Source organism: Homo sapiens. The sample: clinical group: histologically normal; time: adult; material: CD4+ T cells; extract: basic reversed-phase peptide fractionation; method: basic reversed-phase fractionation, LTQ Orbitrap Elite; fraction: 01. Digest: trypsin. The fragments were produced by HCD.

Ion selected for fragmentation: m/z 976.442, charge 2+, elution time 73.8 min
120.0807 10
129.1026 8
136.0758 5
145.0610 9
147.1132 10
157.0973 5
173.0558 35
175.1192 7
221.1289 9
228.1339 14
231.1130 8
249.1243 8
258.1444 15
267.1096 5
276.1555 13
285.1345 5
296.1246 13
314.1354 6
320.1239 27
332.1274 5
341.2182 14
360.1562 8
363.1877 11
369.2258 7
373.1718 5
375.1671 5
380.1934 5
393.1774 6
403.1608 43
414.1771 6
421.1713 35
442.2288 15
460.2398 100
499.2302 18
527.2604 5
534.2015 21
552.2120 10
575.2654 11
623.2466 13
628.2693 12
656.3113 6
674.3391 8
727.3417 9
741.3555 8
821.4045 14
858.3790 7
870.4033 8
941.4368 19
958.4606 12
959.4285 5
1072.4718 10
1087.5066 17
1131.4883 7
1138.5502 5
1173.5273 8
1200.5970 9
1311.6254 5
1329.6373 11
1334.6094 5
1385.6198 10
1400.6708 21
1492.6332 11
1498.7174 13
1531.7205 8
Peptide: (+43.01)-EFTMAEIEHFVDPSEK, 99%
PTMs: carbamylation on the N-terminus
Molecular formula: C86H126N20O30S
Calculated monoisotopic mass: 1950.8669 Da
Share of listed intensity explained: 79%
Bonds covered: 15 of 15
Source protein: Glycine--tRNA ligase (GARS1, P41250)
Residues: 345-360
Organism: Homo sapiens
Ions assigned: 120.0807: F immonium; 129.1026: y1-H2O; 145.0610: a1; 147.1132: y1; 173.0558: b1; 221.1289: internal FT-CO; 231.1130: internal FT-H2O; 249.1243: internal FT; 258.1444: y2-H2O; 267.1096: internal EH; 276.1555: y2; 285.1345: internal HF; 296.1246: internal PSE-H2O; 314.1354: internal PSE; 320.1239: b2; 332.1274: internal MAE; 363.1877: y3; 380.1934: internal IEH; 393.1774: a3; 403.1608: b3-H2O; 414.1771: internal EHF; 421.1713: b3; 442.2288: y4-H2O; 460.2398: y4; 499.2302: internal HFVD; 527.2604: internal IEHF; 534.2015: b4-H2O; 552.2120: b4; 575.2654: y5; 623.2466: b5; 656.3113: y11-H2O²⁺; 674.3391: y6; 821.4045: y7; 941.4368: y8-NH3; 958.4606: y8; 1087.5066: y9; 1131.4883: b9; 1200.5970: y10; 1311.6254: y11-H2O; 1329.6373: y11; 1400.6708: y12; 1492.6332: b12; 1531.7205: y13